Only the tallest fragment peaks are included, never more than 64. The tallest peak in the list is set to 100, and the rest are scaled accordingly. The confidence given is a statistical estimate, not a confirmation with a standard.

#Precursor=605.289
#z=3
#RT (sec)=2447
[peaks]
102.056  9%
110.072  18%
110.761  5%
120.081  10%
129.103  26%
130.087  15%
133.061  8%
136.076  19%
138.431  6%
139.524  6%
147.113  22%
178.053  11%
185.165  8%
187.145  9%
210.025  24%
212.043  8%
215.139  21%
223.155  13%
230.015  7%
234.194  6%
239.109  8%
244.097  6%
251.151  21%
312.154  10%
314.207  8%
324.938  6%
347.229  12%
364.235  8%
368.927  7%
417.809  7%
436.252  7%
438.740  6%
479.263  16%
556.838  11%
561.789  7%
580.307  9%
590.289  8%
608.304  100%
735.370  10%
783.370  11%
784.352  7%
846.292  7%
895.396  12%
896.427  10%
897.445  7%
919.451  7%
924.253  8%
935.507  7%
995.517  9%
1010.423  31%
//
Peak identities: 147.113 = y(1); 347.229 = y(3); 735.370 = y(6); 895.396 = y(7); 1010.423 = y(8); 251.151 = b(2); 364.235 = b(3); 479.263 = b(4); 608.304 = b(5); 919.451 = b(8); 129.103 = y(1)-18; 130.087 = y(1)-17; 590.289 = b(5)-18; 223.155 = a(2); 580.307 = a(5); 312.154 = internal PVD; 102.056 = imm. E; 110.072 = imm. H
Match: HLIDEPVDC[+57.0215]EMQTVK [99%]
Modified residues: carbamidomethylation on C9 | Elemental formula: C76H124N20O27S2 | Calculated mass: 1812.8386 Da | Share of listed intensity explained: 55% | Backbone bonds with an ion: 9 of 14 | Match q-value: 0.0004 | Observed mass: 1812.845 Da

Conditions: The digestion used trypsin. Mass spectrometer Q Exactive, fragmentation HCD.